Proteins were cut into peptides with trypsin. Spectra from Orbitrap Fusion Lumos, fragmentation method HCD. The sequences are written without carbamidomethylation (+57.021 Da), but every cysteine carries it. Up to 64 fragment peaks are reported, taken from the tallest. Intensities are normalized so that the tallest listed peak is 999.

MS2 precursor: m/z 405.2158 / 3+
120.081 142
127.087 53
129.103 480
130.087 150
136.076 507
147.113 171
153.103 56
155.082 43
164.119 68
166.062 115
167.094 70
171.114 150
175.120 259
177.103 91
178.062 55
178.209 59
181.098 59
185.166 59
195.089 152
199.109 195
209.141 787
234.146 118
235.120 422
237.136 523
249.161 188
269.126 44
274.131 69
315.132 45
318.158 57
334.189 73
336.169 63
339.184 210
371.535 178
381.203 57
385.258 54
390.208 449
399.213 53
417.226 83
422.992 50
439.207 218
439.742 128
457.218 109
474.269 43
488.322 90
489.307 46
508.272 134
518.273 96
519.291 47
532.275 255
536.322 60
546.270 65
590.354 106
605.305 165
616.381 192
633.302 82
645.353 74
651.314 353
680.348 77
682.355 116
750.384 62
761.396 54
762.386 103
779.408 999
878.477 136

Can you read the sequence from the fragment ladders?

Neutral precursor mass: 1212.626 Da, from m/z 405.2158 at charge 3+.

In the y series, reading runs from the C-terminus and begins at water plus a proton (19.018):
y1 147.113: +128.095 = K
y2 234.146: +87.033 = S
y4 519.291: +285.145 = perhaps E + R, or V + W (order unknown)
y5 682.355: +163.064 = Y
y6 779.408: +97.053 = P
y7 878.477: +99.069 = V
MH+ - last y ion: 335.16 = a stretch of undetermined residues

Here is the b series, read from the N-terminus and starting from a proton (1.007):
b2 199.109: +198.102 = perhaps P + T (order unknown)
b3 336.169: +137.060 = H

Result: <gap 198.102>HVPY<gap 285.145>SK, incomplete where a mass is shown.

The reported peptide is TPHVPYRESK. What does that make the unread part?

The gap of 198.102 is TP, calculated 198.100.
The gap of 285.145 is RE, calculated 285.144.
Total: 1212.625 Da calculated, 1212.626 Da from the precursor.

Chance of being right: 0.99
Ions assigned: y1-H2O 129.103; y1-NH3 130.087; Imm-Y 136.076; y1 147.113; a2 171.114; b2-H2O 181.098; b2 199.109; y2 234.146; b3-H2O 318.158; internal PHV 334.189; b3 336.169; y8³⁺ 339.184; y9³⁺ 371.535; y6-H2O²⁺ 381.203; y6²⁺ 390.208; precursor-H2O³⁺ 399.213; b4-H2O 417.226; y7²⁺ 439.742; y8²⁺ 508.272; y4 519.291; internal PYRE 546.270; internal PYRES 633.302; y5 682.355; y6-H2O 761.396; y6-NH3 762.386; y6 779.408; y7 878.477